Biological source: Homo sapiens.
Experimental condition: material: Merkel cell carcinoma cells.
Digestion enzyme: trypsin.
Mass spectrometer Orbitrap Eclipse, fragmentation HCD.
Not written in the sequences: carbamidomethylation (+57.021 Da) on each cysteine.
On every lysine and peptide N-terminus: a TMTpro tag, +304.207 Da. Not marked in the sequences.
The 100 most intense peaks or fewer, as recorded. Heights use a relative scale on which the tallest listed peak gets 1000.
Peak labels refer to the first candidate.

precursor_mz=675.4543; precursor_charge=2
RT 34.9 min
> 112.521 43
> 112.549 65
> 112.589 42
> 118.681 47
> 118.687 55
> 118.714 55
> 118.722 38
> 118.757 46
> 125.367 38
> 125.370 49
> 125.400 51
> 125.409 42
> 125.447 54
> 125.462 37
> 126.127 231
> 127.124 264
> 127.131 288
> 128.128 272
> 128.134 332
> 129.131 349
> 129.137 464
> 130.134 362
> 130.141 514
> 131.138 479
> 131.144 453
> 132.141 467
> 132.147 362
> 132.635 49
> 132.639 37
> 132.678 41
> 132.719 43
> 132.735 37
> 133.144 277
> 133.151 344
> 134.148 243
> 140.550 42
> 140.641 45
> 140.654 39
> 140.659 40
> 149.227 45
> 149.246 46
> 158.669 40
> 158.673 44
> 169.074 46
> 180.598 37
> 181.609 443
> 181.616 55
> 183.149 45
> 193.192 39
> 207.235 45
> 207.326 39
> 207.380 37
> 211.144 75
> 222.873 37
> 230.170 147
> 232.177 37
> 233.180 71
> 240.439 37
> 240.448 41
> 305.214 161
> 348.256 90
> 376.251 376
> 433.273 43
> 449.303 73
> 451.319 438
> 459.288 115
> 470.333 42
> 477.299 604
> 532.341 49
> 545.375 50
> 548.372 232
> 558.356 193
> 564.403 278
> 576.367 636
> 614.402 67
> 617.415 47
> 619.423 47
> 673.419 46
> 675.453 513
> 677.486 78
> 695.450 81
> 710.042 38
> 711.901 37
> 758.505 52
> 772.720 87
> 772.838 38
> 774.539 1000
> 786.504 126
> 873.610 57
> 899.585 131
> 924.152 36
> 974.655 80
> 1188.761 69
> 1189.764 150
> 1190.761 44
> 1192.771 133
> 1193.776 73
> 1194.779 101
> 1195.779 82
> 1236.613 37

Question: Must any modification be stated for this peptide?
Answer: No modifications to list.

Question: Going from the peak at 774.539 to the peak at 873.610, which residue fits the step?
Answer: Gap: 99.071 | Match: valine (V) | Residue mass: 99.068

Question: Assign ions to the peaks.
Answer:
* 774.539 = y(4)
* 576.367 = b(3)
* 477.299 = b(2)
* 130.141 = tag reporter
* 675.453 = prec++
* 131.138 = tag reporter
* 132.141 = tag reporter
* 129.137 = tag reporter
* 131.144 = tag reporter
* 451.319 = y(1)
* 376.251 = b(1)
* 130.134 = tag reporter
* 132.147 = tag reporter
* 129.131 = tag reporter
* 133.151 = tag reporter
* 128.134 = tag reporter
* 127.131 = tag reporter
* 564.403 = y(2)
* 133.144 = tag reporter
* 128.128 = tag reporter
* 127.124 = tag reporter
* 134.148 = tag reporter
* 548.372 = a(3)
* 126.127 = tag reporter
* 558.356 = b(3)-H2O
* 305.214 = whole tag
* 899.585 = b(6)
* 786.504 = b(5)
* 459.288 = b(2)-H2O
* 348.256 = a(1)
* 974.655 = y(6)
* 677.486 = y(3)
* 211.144 = internal PI
* 449.303 = a(2)
* 873.610 = y(5)
* 758.505 = a(5)
* 673.419 = b(4)
* 183.149 = internal PI-CO

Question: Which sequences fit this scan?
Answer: ATVPIIK - 0.98

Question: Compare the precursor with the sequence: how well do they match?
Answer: The m/z should be 675.4542 in theory, so the error is +0.1 ppm.

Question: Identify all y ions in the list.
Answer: y1, y2, y3, y4, y5 and y6.

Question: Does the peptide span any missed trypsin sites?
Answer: No.